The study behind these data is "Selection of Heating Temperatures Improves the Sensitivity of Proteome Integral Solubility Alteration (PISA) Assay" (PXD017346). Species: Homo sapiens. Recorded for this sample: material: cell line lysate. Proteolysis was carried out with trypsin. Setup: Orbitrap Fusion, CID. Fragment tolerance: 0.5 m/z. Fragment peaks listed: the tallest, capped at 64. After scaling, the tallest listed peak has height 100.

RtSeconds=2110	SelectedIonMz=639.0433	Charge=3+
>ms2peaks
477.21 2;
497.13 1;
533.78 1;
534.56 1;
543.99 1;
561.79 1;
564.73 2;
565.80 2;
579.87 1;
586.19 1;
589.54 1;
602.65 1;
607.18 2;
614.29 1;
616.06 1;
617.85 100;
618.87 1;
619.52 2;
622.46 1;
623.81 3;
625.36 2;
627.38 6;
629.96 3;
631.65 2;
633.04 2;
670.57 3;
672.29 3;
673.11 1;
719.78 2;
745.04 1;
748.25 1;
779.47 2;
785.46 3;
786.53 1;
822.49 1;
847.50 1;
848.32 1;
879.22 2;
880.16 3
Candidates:
1) [TMT6plex]-QSVQIPVFVM[Oxidation]IRPR - good, 90%
Modifications: a TMT 6/10/11-plex tag on the N-terminus and oxidation on M10 | Matched intensity: 5% | Backbone bonds with an ion: 2 of 13 | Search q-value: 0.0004 | From protein: Copper homeostasis protein cutC homolog (CUTC, Q9NTM9) | Protein positions: 72-85 | Species: Homo sapiens | Neutral mass: 1914.108 Da | Order not shown by the fragments: Q1-Q4, P6-R14
Peak assignments: 672.29 is b4; 673.11 is b4+i; 785.46 is b5; 786.53 is b5+i